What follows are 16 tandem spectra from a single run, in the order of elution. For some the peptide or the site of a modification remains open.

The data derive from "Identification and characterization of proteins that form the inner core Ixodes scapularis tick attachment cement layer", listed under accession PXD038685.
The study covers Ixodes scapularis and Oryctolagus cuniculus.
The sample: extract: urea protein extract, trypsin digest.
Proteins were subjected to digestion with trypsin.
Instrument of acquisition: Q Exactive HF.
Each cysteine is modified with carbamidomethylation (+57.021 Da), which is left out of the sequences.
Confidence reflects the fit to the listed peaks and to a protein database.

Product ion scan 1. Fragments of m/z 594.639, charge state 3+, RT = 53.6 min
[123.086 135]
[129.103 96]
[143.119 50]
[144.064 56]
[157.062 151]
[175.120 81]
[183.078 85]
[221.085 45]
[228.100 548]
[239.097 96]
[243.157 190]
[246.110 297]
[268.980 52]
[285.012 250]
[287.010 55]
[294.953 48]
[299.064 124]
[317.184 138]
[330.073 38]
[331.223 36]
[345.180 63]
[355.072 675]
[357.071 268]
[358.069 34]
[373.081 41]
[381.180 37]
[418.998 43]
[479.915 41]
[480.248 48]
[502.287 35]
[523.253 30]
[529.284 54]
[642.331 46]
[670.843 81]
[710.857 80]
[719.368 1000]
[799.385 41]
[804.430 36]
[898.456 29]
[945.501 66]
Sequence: SSAVPGPEAAVANEGNRR - confident
Annotation:
157.062  b2-H2O
175.120  y1
228.100  b3-H2O
246.110  b3
317.184  a4
331.223  y2
345.180  b4
381.180  PGPE internal
502.287  y4
523.253  PGPEAA internal
529.284  y10 2+
642.331  y12 2+
670.843  y13 2+
710.857  y14-NH3 2+
719.368  y14 2+
799.385  y7-NH3
898.456  y8-NH3

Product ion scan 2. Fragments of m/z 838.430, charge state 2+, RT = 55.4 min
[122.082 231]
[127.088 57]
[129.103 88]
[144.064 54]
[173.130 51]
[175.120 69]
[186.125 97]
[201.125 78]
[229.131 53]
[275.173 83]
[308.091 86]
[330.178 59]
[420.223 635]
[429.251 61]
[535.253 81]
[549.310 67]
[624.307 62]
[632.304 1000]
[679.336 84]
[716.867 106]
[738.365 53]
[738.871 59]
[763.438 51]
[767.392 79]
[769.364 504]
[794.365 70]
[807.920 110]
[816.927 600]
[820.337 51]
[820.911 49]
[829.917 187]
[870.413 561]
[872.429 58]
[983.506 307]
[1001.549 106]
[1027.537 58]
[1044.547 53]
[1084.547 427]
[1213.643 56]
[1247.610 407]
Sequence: (+43.01)-VTGKYTLTHPDGTSR - tentative; else VTGK(+43.01)YTLTHPDGTSR - doubtful
Annotation (top candidate):
175.120  y1
186.125  GK internal
420.223  y4
429.251  b4
535.253  y5
624.307  y11 2+
632.304  y6
716.867  y13 2+
767.392  y14 2+
769.364  y7
829.917  p-NH3 2+
870.413  y8
983.506  y9
1027.537  b9-NH3
1044.547  b9
1084.547  y10
1247.610  y11

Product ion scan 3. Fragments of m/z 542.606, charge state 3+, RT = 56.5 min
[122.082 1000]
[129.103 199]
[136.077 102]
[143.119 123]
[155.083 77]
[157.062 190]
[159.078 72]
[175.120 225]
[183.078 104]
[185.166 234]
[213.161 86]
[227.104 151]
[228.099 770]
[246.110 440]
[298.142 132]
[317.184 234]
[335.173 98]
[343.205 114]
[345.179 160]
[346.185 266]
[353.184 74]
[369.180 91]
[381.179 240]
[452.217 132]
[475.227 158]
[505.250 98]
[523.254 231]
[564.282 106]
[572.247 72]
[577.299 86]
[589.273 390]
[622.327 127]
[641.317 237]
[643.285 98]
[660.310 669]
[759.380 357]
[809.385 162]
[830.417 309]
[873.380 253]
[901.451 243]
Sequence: SSAVPGPEAAVANEGNR - confident
Annotation:
155.083  PG internal
157.062  b2-H2O
159.078  SA internal
175.120  y1
227.104  PE internal
228.099  b3-H2O
246.110  b3
298.142  PEA internal
317.184  a4
345.179  b4
346.185  y3
369.180  PEAA internal
381.179  PGPE internal
452.217  PGPEA internal
475.227  y4
523.254  PGPEAA internal
564.282  y11 2+
572.247  y5-NH3
589.273  y5
641.317  y13 2+
643.285  y6-NH3
660.310  y6
759.380  y7
830.417  y8
901.451  y9

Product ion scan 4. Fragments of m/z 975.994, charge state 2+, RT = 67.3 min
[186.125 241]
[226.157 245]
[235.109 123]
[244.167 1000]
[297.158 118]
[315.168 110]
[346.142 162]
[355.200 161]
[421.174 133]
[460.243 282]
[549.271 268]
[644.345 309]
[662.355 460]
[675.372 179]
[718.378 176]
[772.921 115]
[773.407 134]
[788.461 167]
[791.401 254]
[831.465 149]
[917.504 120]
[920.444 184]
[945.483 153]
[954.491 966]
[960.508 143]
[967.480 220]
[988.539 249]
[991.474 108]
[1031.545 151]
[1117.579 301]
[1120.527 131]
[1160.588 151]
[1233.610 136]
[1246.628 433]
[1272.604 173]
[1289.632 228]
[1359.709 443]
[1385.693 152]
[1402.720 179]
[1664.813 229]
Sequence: FSEGKLEEAELSK(+43.01)SEPK - fairly confident
Annotation:
186.125  GK internal
226.157  y2-H2O
235.109  b2
244.167  y2
297.158  EGK-H2O internal
315.168  EGK internal
346.142  b3-H2O
355.200  y3-H2O
421.174  b4
460.243  y4
549.271  b5
644.345  b6-H2O
662.355  b6
718.378  y6
791.401  b7
831.465  y7
920.444  b8
960.508  y8
967.480  p-NH3 2+
991.474  b9
1031.545  y9
1120.527  b10
1160.588  y10
1233.610  b11
1272.604  y11-NH3
1289.632  y11
1385.693  y12-NH3
1402.720  y12

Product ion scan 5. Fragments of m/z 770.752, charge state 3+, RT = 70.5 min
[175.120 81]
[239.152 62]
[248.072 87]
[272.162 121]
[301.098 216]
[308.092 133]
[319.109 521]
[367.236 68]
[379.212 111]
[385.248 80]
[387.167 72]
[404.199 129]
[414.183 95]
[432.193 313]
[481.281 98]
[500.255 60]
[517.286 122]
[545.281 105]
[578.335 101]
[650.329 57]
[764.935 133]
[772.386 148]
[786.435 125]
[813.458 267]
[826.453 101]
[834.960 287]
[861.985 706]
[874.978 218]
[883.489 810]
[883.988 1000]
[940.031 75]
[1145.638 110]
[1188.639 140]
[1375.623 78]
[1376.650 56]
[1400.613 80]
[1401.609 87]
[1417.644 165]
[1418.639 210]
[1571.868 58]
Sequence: CSALLPPPGTKPTGK(+43.01)SNSVLSR - doubtful; else CSALLPPPGTK(+43.01)PTGKSNSVLSR - doubtful
Annotation (top candidate):
175.120  y1
248.072  b2
272.162  SAL internal
301.098  b3-H2O
319.109  b3
385.248  SALL internal
404.199  a4
414.183  b4-H2O
432.193  b4
481.281  PPGTK internal
517.286  a5
545.281  b5
578.335  PPPGTK internal
786.435  y15 2+
826.453  y16-NH3 2+
834.960  y16 2+
874.978  y17-NH3 2+
883.489  y17 2+
883.988  y17 2+ isotope
940.031  y18 2+
1188.639  y11
1571.868  y15

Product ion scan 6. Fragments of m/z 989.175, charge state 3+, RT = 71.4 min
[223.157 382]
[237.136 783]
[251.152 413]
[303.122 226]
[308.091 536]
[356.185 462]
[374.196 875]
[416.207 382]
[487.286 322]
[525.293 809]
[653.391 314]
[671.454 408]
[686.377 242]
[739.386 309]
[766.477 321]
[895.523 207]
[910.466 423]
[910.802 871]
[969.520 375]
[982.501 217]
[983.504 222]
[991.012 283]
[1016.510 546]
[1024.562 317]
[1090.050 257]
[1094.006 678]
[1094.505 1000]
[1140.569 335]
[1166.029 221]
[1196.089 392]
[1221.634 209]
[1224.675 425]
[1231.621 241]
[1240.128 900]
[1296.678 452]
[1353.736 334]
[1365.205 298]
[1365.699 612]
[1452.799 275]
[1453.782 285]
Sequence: VHHIAQTFPESHEVESLEELKHVNR - leaning
Annotation:
223.157  HI-CO internal
237.136  b2
251.152  HI internal
356.185  b3-H2O
374.196  b3
487.286  b4
525.293  y4
653.391  y5
686.377  b6
766.477  y6
895.523  y7
910.466  y23 3+
910.802  y23 3+ isotope
983.504  p-NH3 3+
1016.510  y17 2+
1024.562  y8
1090.050  y18 2+
1140.569  y19 2+
1196.089  y20-NH3 2+
1224.675  y10
1231.621  y21-NH3 2+
1240.128  y21 2+
1296.678  y22 2+
1353.736  y11
1365.205  y23 2+
1365.699  y23 2+ isotope
1452.799  y12

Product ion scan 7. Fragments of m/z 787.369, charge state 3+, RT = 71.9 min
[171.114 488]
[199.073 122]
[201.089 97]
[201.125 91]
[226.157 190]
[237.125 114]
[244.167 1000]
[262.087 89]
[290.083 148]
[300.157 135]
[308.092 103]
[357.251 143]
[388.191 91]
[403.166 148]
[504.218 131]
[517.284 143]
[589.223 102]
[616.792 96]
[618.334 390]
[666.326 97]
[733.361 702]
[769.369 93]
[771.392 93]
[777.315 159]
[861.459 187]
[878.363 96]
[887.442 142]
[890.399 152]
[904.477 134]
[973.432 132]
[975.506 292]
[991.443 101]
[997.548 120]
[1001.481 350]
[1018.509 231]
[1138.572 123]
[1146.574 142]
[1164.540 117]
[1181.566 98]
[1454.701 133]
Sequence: VAESTCELTSTYNK(+43.01)DTCLPK - fairly confident
Annotation:
171.114  b2
201.089  AE internal
226.157  y2-H2O
244.167  y2
262.087  TC internal
290.083  CE internal
300.157  b3
357.251  y3
403.166  CEL internal
504.218  TCEL internal
517.284  y4
618.334  y5
733.361  y6
777.315  b7
887.442  y7-NH3
890.399  b8
973.432  b9-H2O
991.443  b9
1001.481  y8-NH3
1018.509  y8
1164.540  y9-NH3
1181.566  y9

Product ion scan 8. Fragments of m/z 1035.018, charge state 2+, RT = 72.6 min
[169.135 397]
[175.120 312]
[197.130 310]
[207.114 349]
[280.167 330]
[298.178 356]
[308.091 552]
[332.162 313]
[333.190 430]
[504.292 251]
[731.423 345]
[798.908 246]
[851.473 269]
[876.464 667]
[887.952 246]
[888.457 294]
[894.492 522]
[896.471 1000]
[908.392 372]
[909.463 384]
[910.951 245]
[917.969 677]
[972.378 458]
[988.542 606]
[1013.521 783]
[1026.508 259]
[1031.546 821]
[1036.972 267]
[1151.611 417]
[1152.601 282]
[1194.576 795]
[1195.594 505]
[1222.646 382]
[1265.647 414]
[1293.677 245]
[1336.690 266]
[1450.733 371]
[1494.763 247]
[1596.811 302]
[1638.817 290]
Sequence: SFPVTSNAAYHYNIK(+43.01)GTR - fairly confident
Annotation:
169.135  PV-CO internal
175.120  y1
197.130  PV internal
207.114  a2
280.167  PVT-H2O internal
298.178  PVT internal
332.162  b3
333.190  y3
504.292  y4
731.423  y6
876.464  y7-H2O
894.492  y7
909.463  y16-NH3 2+
917.969  y16 2+
1026.508  p-NH3 2+
1031.546  y8
1265.647  y10
1336.690  y11
1450.733  y12
1638.817  y14

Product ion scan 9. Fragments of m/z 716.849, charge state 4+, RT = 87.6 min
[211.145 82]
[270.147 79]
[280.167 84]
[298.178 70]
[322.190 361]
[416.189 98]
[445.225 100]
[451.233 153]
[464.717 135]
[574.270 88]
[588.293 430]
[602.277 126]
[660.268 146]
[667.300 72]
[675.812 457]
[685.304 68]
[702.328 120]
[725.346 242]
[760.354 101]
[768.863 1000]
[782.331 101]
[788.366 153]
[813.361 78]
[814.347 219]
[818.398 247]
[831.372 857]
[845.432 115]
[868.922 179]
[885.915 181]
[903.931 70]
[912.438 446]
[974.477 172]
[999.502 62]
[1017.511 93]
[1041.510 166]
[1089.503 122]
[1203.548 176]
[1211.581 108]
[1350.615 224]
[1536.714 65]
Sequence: (+43.01)-KLCEQEPLSTVSVFNDEEKHEFR - fairly confident
Annotation:
211.145  PL internal
280.167  PLS-H2O internal
298.178  PLS internal
322.190  y2
416.189  b6 2+
445.225  b3
451.233  y3
464.717  b7 2+
574.270  b4
588.293  y4
602.277  y9 2+
667.300  y10-NH3 2+
675.812  y10 2+
685.304  b5-NH3
702.328  b5
725.346  y11 2+
760.354  y12-NH3 2+
768.863  y12 2+
813.361  b6-H2O
814.347  b6-NH3
818.398  y13 2+
831.372  b6
845.432  y6
868.922  y14 2+
903.931  y15-NH3 2+
912.438  y15 2+
974.477  y7
1017.511  y17 2+
1041.510  b8
1089.503  y8
1203.548  y9
1211.581  b10-H2O
1350.615  y10
1536.714  y12

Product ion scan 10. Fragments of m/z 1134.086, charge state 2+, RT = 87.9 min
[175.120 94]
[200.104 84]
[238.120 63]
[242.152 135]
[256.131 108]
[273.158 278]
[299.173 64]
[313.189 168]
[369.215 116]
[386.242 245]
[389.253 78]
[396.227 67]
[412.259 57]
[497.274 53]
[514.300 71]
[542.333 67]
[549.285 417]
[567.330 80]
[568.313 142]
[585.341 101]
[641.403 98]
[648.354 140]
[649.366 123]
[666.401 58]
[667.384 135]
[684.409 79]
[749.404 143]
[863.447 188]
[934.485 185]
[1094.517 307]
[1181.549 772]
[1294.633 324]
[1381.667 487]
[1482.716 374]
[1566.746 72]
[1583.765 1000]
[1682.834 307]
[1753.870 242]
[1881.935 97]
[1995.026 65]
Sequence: TK(+43.01)LQAVTTSLSCANTVCTLR - fairly confident
Annotation:
175.120  y1
200.104  QA internal
242.152  LQ internal
256.131  b2-NH3
273.158  b2
299.173  QAV internal
313.189  LQA internal
369.215  b3-NH3
386.242  b3
389.253  y3
412.259  LQAV internal
497.274  b4-NH3
514.300  b4
549.285  y4
567.330  b5-H2O
568.313  b5-NH3
585.341  b5
648.354  y5
666.401  b6-H2O
667.384  b6-NH3
684.409  b6
749.404  y6
863.447  y7
934.485  y8
1094.517  y9
1181.549  y10
1294.633  y11
1381.667  y12
1482.716  y13
1566.746  y14-NH3
1583.765  y14
1682.834  y15
1753.870  y16
1881.935  y17
1995.026  y18

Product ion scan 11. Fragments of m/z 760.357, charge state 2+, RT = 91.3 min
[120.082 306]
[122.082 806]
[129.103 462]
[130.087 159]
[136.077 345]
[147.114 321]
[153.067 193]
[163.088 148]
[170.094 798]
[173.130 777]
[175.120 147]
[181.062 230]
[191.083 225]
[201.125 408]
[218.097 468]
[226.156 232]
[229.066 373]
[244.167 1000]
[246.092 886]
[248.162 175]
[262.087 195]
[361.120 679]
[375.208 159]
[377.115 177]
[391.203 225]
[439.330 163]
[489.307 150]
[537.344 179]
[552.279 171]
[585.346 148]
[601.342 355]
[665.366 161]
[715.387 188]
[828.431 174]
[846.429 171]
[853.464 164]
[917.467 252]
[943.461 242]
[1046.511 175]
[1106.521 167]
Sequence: NMDLEAMNPIM(+15.99)PK - fairly confident
Annotation:
129.103  y1-H2O
130.087  y1-NH3
147.114  y1
218.097  a2
226.156  y2-H2O
229.066  b2-NH3
244.167  y2
246.092  b2
361.120  b3
391.203  y3
537.344  y5-CH4SO
601.342  y5
715.387  y6
846.429  y7
853.464  y8-CH4SO
917.467  y8
1046.511  y9

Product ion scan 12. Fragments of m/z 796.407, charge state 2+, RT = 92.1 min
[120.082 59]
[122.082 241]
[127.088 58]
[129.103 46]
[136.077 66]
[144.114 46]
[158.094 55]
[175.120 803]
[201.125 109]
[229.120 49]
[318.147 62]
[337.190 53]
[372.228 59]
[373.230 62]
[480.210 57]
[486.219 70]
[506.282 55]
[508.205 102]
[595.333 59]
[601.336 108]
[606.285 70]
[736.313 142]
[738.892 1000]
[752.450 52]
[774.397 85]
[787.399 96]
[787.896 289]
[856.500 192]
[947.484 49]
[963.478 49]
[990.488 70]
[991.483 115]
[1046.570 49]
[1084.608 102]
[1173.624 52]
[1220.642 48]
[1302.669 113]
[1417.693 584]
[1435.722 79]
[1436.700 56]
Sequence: DLQEVEAALPITDR with a sodium ion in place of a proton (+21.982 Da) (unlocalised) - fairly confident
Annotation:
158.094  y1-NH3
175.120  y1
201.125  a2
229.120  b2
480.210  a4
508.205  b4
601.336  y5
736.313  b6
738.892  y13 2+
787.399  p-H2O 2+
787.896  p-NH3 2+
856.500  y8
963.478  a9
991.483  b9
1084.608  y10
1302.669  b12
1417.693  b13

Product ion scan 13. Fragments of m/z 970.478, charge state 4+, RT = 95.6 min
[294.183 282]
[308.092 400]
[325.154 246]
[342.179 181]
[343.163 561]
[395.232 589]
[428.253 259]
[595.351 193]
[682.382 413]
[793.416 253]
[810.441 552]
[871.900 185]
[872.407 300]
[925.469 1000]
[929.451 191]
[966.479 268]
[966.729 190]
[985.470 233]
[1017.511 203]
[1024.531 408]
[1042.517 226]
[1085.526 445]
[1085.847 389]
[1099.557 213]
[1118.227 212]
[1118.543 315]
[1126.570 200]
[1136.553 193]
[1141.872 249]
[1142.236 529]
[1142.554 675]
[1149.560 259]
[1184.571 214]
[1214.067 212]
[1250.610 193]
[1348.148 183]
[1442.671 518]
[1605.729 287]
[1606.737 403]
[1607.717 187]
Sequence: LN(+0.98)NLAVFHEGKDIESQLNLHYGSNCVDQSSITFK - tentative; else LNN(+0.98)LAVFHEGKDIESQLNLHYGSNCVDQSSITFK - doubtful
Annotation (top candidate):
294.183  y2
325.154  b3-H2O
343.163  b3
395.232  y3
595.351  y5
682.382  y6
793.416  y7-NH3
810.441  y7
871.900  y15 2+
872.407  y15 2+ isotope
925.469  y8
985.470  y17 2+
1024.531  y9
1141.872  y30 3+
1149.560  y20 2+
1184.571  y10
1214.067  y21 2+
1442.671  y13
1605.729  y14
1606.737  y14 isotope

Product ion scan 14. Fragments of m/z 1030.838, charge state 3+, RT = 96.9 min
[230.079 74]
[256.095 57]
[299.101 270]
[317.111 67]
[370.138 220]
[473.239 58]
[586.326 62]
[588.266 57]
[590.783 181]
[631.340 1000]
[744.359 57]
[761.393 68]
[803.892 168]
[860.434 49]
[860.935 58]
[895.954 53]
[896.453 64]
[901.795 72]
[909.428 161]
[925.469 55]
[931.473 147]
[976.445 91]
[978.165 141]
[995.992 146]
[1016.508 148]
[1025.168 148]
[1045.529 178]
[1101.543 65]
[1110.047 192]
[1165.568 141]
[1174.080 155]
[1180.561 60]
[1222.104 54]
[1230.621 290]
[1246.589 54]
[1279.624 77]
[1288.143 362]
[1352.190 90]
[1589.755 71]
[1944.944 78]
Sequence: (+43.01)-DASAKDLQEVEAALPITDRDYDHVYGR - fairly confident
Annotation:
230.079  b2
299.101  b3-H2O
317.111  b3
370.138  b4-H2O
590.783  y9 2+
631.340  y5
744.359  b7
803.892  y13 2+
860.434  y14 2+
860.935  y14 2+ isotope
895.954  y15 2+
896.453  y15 2+ isotope
909.428  y7
925.469  y24 3+
931.473  y16 2+
978.165  y26 3+
995.992  y17 2+
1025.168  p-NH3 3+
1045.529  y18 2+
1101.543  y19-NH3 2+
1110.047  y19 2+
1165.568  y20-NH3 2+
1174.080  y20 2+
1180.561  y9
1222.104  y21-NH3 2+
1230.621  y21 2+
1279.624  y22-NH3 2+
1288.143  y22 2+
1352.190  y23 2+
1589.755  y13-NH3

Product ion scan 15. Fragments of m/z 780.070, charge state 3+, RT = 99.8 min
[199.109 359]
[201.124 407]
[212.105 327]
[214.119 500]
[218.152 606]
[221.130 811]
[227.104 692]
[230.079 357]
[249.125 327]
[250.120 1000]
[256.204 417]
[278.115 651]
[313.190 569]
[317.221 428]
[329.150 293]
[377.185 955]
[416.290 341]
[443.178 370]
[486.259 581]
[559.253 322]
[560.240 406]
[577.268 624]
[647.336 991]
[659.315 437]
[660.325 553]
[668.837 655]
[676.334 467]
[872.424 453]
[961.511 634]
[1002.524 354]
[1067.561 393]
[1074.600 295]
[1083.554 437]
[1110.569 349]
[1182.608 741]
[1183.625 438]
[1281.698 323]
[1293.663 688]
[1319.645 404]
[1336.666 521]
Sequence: TFDNVVVNLPETDCFK(+43.01)VVAK - tentative
Annotation:
199.109  PE-CO internal
201.124  y2-NH3
214.119  NV internal
218.152  y2
221.130  a2
227.104  PE internal
230.079  DN internal
249.125  b2
313.190  NVV internal
317.221  y3
329.150  DNV internal
416.290  y4
443.178  PETD internal
559.253  b5-H2O
560.240  b5-NH3
577.268  b5
660.325  y11-NH3 2+
668.837  y11 2+
676.334  b6
872.424  b8-NH3
1002.524  b9
1110.569  y9
1319.645  y11-NH3
1336.666  y11

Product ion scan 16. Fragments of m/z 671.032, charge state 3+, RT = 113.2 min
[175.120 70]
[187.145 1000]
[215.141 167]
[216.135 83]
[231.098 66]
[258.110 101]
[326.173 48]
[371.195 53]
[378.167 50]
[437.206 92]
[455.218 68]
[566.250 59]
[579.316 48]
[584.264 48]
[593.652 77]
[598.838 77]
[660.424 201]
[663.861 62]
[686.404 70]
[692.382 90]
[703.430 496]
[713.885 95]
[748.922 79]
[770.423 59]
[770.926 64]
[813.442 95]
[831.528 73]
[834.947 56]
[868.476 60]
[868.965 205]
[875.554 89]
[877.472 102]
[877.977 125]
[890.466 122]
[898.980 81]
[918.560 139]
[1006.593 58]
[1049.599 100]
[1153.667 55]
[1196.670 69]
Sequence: TIQELTEFMSKPFK(+43.01)IR - leaning
Annotation:
175.120  y1
187.145  a2
215.141  b2
216.135  SK internal
231.098  TE internal
258.110  QE internal
326.173  b3-NH3
371.195  IQE internal
378.167  TEF internal
455.218  b4-NH3
598.838  y9 2+
686.404  y5-NH3
703.430  y5
713.885  y11 2+
770.423  y12 2+
770.926  y12 2+ isotope
831.528  y6
834.947  y13 2+
890.466  y14-NH3 2+
898.980  y14 2+
918.560  y7
1049.599  y8
1196.670  y9